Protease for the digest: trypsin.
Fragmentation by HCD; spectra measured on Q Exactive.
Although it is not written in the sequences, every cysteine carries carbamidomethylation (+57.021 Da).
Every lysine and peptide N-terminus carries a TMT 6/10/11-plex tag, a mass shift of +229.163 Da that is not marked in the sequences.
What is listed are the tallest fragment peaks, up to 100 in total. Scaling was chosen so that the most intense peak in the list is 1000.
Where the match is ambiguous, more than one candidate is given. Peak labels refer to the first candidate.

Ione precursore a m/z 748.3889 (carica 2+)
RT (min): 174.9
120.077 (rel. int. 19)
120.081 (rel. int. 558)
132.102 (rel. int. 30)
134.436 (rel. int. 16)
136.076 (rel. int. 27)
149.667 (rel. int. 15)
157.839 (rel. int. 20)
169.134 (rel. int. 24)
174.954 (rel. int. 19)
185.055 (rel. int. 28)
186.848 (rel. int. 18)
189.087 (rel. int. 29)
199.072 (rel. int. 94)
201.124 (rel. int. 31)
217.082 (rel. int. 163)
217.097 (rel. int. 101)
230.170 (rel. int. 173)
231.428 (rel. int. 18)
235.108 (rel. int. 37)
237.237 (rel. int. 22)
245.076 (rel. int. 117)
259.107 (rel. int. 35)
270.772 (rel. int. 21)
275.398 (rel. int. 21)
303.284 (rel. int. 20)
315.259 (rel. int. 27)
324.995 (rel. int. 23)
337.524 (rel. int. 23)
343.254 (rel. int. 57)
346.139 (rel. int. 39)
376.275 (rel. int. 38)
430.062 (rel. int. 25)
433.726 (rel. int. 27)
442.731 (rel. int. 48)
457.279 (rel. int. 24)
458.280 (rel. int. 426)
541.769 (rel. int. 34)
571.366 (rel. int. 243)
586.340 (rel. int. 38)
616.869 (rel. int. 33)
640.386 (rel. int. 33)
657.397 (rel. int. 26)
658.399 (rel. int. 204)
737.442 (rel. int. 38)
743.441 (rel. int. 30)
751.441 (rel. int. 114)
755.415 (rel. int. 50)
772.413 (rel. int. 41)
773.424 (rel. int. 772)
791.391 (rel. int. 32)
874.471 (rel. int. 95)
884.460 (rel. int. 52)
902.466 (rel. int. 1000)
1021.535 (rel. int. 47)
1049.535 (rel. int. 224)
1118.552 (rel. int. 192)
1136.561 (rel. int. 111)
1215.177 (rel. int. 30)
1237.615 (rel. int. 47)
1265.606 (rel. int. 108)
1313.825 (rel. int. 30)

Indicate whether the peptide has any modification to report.
None.

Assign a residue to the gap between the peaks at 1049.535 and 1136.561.
That is a gap of 87.026, so it matches serine (S) (residue mass 87.032).

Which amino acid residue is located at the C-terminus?
L/I (leucine or isoleucine).

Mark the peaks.
120.081 imm. F | 132.102 y1 | 189.087 int. SE-CO | 199.072 int. SE-H2O | 201.124 int. IS | 217.082 int. SE | 217.097 int. FS-H2O | 230.170 whole tag | 235.108 int. FS | 245.076 int. DE | 315.259 a1 | 343.254 b1 | 458.280 b2 | 571.366 b3 | 640.386 b4-H2O | 658.399 b4 | 755.415 b5-H2O | 773.424 b5 | 874.471 a6 | 884.460 b6-H2O | 902.466 b6 | 1021.535 a7 | 1049.535 b7 | 1118.552 b8-H2O | 1136.561 b8 | 1237.615 a9 | 1265.606 b9

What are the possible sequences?
LDISDEFSEVI, probability 99%

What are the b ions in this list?
b1, b2, b3, b4, b5, b6, b7, b8 and b9.

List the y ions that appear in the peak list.
y1.

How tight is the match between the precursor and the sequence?
The error is -1.6 ppm relative to the theoretical m/z of 748.3901.